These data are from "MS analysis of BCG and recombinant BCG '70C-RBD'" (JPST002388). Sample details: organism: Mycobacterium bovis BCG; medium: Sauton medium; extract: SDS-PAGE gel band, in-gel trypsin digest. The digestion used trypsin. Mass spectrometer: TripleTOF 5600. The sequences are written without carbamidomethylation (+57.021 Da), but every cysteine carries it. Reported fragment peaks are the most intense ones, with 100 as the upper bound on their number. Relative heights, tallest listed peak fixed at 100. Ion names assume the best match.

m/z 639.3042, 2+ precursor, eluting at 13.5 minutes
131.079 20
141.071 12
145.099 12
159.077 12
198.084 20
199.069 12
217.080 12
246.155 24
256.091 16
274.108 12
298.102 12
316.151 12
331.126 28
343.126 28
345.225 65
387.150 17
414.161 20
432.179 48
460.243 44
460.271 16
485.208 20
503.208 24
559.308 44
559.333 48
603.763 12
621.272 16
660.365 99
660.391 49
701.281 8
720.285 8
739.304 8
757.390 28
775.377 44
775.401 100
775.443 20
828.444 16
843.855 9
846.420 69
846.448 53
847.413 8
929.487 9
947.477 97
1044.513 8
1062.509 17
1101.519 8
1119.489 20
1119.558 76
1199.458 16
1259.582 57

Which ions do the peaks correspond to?
a(2) (131.079), b(2) (159.077), b(3)-H2O (198.084), DT-H2O internal (199.069), DT internal (217.080), y(2) (246.155), DTV internal (316.151), b(4) (331.126), y(3) (345.225), b(5)-H2O (414.161), b(5) (432.179), y(4) (460.243), b(6)-H2O (485.208), b(6) (503.208), y(6) (660.365), b(8)-H2O (701.281), y(7)-H2O (757.390), y(7) (775.401), y(8) (846.420), y(9)-H2O (929.487), y(9) (947.477), y(10)-H2O (1044.513), y(10) (1062.509), y(11)-H2O (1101.519)

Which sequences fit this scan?
ASGDTADTVDVAR (prob. 99%)

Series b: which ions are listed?
b2, b4, b5 and b6.

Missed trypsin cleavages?
No missed cleavages.